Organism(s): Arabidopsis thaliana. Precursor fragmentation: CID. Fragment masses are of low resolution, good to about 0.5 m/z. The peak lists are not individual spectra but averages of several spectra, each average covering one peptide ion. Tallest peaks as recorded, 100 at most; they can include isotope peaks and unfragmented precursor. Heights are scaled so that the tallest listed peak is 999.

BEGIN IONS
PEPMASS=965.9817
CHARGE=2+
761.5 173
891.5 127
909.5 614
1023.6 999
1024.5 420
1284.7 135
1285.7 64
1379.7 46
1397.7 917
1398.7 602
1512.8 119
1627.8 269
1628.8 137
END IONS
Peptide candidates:
1. (+304.21)-NDNLFDNFSSVAQR 90%
Modifications: an iTRAQ 8-plex tag on the N-terminus
Calculated mass: 1929.9488 Da
Share of listed intensity explained: 69%
Protein match: Stearoyl-[acyl-carrier-protein] 9-desaturase 7, chloroplastic (FAB2, O22832)
Location: 313-326
Taxon: Arabidopsis thaliana
Order not fixed by the main ion series: N3-L4, F5-F8, S9-R14
Fragment matches: y12 = 1397.7, y13 +D = 1512.8, b4 = 761.5, b8 = 1284.7, y12-H2O = 1379.7, b5-NH3 or y8-NH3 = 891.5, y9 or b6 = 1023.6, b8 isotope = 1285.7, y12 isotope = 1398.7